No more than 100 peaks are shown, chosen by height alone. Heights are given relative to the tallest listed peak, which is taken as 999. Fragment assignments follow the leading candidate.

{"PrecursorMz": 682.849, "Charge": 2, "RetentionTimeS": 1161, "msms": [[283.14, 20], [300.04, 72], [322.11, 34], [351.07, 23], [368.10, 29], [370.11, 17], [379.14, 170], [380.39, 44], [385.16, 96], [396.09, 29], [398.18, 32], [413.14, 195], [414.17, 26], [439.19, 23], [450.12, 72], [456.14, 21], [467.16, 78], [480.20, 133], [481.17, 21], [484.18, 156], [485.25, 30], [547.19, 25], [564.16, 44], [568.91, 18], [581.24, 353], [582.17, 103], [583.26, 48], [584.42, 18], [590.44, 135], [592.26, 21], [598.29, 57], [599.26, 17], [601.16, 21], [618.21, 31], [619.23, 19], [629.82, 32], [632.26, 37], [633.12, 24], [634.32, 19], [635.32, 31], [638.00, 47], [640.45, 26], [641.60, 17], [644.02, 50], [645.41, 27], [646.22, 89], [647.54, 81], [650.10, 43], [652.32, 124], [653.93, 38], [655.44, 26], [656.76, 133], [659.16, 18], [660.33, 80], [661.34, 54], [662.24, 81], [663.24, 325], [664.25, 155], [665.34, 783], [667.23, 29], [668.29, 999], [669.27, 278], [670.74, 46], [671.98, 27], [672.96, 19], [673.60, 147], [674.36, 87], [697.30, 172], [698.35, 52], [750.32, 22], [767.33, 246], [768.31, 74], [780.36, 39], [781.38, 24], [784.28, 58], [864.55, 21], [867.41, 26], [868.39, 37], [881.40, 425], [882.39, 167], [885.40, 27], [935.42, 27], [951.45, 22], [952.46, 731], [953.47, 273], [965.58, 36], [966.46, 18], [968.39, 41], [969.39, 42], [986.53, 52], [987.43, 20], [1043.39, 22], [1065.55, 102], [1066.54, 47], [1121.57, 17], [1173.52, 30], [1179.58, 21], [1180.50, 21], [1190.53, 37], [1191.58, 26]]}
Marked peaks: 322.11 [y2 +FR], 379.14 [y3 +G], 480.20 [y4 +T], 581.24 [y5 +T], 668.29 [y6 +S], 767.33 [y7 +V], 881.40 [y8 +N], 952.46 [y9 +A], 1065.55 [y10 +L], 1179.58 [y11 +N], 590.44 [y11²⁺], 647.54 [y12²⁺ +N], 300.04 [b3 +ANN], 413.14 [b4 +L], 484.18 [b5 +A], 598.29 [b6 +N], 697.30 [b7 +V], 784.28 [b8 +S], 885.40 [b9 +T], 986.53 [b10 +T], 1043.39 [b11 +G], 1190.53 [b12 +F], 750.32 [y7-NH3], 935.42 [y9-NH3], 283.14 [b3-NH3], 396.09 [b4-NH3], 467.16 [b5-NH3], 867.41 [b9-H2O], 868.39 [b9-NH3], 968.39 [b10-H2O], 969.39 [b10-NH3], 1173.52 [b12-NH3], 385.16 [a4], 456.14 [a5], 673.60 [precursor-H2O²⁺], 414.17 [b4 iso1], 481.17 [y4 iso1], 485.25 [b5 iso1], 582.17 [y5 iso1], 599.26 [b6 iso1], 669.27 [y6 iso1], 698.35 [b7 iso1], 768.31 [y7 iso1], 882.39 [y8 iso1], 953.47 [y9 iso1], 987.43 [b10 iso1], 1066.54 [y10 iso1], 1191.58 [b12 iso1]
Best match: ANNLANVSTTGFR
Estimated confidence: 99%
Modifications: none
Chemical formula: C57H93N19O20
Intensity explained: 66%
Cleavages seen: 12 of 12
Stretches of unproven order: none

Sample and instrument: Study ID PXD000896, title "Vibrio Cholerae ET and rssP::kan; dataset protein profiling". The sample was taken from Vibrio cholerae. The protease here was trypsin. Spectra were acquired on LTQ Orbitrap Velos. Fragment tolerance: 0.5 m/z.